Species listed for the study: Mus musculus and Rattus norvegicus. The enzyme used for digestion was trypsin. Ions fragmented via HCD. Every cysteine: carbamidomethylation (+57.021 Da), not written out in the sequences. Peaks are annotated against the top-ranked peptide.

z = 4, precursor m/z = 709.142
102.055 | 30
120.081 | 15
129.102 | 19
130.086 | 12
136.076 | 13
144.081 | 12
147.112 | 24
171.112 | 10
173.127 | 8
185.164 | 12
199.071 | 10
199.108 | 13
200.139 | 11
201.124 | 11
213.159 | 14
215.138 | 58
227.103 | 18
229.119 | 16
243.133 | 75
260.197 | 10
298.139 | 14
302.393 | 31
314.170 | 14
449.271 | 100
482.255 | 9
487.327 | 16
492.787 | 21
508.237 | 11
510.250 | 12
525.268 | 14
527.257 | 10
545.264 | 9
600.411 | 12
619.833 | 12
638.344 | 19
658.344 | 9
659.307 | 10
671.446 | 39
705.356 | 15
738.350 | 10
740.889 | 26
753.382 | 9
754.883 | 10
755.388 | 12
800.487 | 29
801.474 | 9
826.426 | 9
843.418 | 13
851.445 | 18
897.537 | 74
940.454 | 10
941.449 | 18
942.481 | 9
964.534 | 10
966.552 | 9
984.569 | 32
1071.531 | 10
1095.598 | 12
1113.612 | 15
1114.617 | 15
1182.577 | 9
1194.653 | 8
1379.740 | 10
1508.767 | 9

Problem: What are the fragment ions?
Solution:
147.112 y1
260.197 y2
487.327 y4
600.411 y5
671.446 y6
800.487 y7
897.537 y8
449.271 y8++
984.569 y9
492.787 y9++
1113.612 y10
243.133 b2
314.170 b3
658.344 b7
705.356 b13++
1508.767 b14
754.883 b14++
129.102 y1-H2O
130.086 y1-NH3
966.552 y9-H2O
1095.598 y10-H2O
1194.653 y11-H2O
215.138 a2
171.112 int(GI)
185.164 int(VL-CO)
199.108 int(PE-CO)
201.124 int(EV-CO)
213.159 int(VL)
227.103 int(PE)
229.119 int(EV)
298.139 int(PEA)
510.250 int(VLHC)
525.268 int(PEALN)
638.344 int(PEALNI)
102.055 Imm-E
755.388 b14++ M+1
1114.617 y10 M+1

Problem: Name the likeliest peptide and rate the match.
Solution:
* LEASSGILEVLHCVLVESPEALNIIK (confidence 0.99)

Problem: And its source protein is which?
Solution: Ryanodine receptor 2 (Ryr2, E9Q401, Mus musculus), residues 565 to 590; the same sequence is also encoded elsewhere (other genes: 1).